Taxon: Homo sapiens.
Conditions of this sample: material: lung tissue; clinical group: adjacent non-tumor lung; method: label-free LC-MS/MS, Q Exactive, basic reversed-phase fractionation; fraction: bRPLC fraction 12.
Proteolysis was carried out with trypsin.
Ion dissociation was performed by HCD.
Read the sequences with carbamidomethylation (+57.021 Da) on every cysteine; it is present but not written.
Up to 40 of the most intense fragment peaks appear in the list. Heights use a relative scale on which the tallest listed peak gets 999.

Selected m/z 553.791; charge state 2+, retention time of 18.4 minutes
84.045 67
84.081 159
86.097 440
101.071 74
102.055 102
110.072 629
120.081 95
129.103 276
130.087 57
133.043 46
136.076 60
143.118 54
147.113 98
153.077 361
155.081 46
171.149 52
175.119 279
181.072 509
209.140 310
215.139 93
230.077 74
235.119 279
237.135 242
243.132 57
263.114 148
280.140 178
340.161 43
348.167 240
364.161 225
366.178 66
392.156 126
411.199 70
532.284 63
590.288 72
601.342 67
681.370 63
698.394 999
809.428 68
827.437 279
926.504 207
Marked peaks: {"y7": 698.394, "H immonium": 110.072, "b1": 181.072, "L/I immonium": 86.097, "a1": 153.077, "y8": 827.437, "y1": 175.119, "y9": 926.504, "b2": 280.140, "E immonium": 102.055, "int PGNAA": 411.199, "y8-H2O": 809.428, "y6": 601.342, "E-H2O immonium": 84.045, "y7-NH3": 681.370, "int PG": 155.081, "int PGNA": 340.161}
Top hit: [Carbamyl]-HVEPGNAAIR - 0.99
Calculated mass: 1105.5629 Da | Explained intensity: 60% | Backbone bonds with an ion: 5 of 9 | Protein: Hydroxyacylglutathione hydrolase, mitochondrial (HAGH, Q16775) | Residues: 233-242 | Organism: Homo sapiens